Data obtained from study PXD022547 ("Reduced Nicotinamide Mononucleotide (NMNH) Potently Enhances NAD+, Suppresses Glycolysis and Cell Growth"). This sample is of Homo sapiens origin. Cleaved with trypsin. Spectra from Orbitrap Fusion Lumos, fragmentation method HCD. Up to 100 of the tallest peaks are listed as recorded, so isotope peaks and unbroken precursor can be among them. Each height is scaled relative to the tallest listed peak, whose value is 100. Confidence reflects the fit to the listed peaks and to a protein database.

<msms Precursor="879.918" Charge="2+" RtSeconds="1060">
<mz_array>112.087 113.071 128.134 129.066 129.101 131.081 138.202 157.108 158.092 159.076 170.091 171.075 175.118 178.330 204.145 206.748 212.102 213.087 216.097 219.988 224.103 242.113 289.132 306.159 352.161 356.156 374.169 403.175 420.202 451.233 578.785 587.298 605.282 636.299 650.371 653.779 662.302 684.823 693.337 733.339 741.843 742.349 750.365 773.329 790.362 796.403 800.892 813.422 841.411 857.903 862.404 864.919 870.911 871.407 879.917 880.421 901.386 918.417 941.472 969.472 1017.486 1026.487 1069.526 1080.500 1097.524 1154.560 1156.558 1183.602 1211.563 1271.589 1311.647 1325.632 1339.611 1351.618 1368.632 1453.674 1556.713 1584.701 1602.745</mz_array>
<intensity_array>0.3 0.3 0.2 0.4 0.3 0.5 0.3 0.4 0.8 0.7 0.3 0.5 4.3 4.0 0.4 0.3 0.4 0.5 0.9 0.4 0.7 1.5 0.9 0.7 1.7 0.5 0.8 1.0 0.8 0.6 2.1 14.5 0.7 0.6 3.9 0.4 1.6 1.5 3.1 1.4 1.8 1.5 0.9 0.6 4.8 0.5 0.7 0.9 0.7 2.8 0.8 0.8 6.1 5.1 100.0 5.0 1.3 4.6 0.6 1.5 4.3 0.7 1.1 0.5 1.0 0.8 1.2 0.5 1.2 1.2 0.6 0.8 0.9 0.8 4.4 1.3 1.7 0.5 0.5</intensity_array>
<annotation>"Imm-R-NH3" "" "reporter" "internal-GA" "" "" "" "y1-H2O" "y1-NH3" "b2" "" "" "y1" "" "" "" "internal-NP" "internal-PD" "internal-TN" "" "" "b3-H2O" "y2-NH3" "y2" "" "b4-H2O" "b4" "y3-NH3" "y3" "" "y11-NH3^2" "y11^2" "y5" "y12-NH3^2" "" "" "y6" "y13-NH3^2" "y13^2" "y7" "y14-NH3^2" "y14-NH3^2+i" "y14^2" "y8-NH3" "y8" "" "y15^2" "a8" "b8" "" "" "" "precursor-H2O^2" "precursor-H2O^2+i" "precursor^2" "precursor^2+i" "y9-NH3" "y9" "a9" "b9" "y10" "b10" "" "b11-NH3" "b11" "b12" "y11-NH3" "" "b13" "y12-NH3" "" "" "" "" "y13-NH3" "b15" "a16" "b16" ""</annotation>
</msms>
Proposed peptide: ASTNPDRVQGAGGQNMR
Match confidence: confident
Modified residues: none
Theoretical neutral mass: 1757.8227 Da
Explained intensity: 89%
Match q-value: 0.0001
Observed mass: 1757.821 Da